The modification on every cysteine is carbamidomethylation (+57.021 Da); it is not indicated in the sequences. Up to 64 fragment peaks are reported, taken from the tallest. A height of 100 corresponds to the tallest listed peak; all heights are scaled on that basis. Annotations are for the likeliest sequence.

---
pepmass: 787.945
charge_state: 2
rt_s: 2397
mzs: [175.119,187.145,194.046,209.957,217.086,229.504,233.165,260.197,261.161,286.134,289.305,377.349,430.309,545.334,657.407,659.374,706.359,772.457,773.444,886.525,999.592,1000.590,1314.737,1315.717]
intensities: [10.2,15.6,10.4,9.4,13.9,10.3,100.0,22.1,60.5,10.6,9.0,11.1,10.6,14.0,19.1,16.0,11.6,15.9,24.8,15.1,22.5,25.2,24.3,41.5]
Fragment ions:
  260.197 y2
  430.309 y4
  659.374 y6
  772.457 y7
  999.592 y9
  1314.737 y12
  261.161 b2
  1315.717 b12
  233.165 a2
  1000.590 y9 iso1
Candidate sequences:
  FITDVNILDNGIIK - 0.90
Theoretical neutral mass: 1573.8716 Da
Bonds covered: 6 of 13
Order not fixed by the main ion series: F1-I2, T3-V5, N6-I7, D9-N10, G11-I12, I13-K14

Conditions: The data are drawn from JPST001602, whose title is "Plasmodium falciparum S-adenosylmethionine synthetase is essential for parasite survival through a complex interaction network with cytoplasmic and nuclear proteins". Sample details: organism: Plasmodium falciparum; strain: NF54; extract: streptavidin pull-down of biotinylated proteins; method: nanoLC-MS/MS Orbitrap Exploris 480 DDA positive mode. Protease for the digest: trypsin. Fragmented using HCD.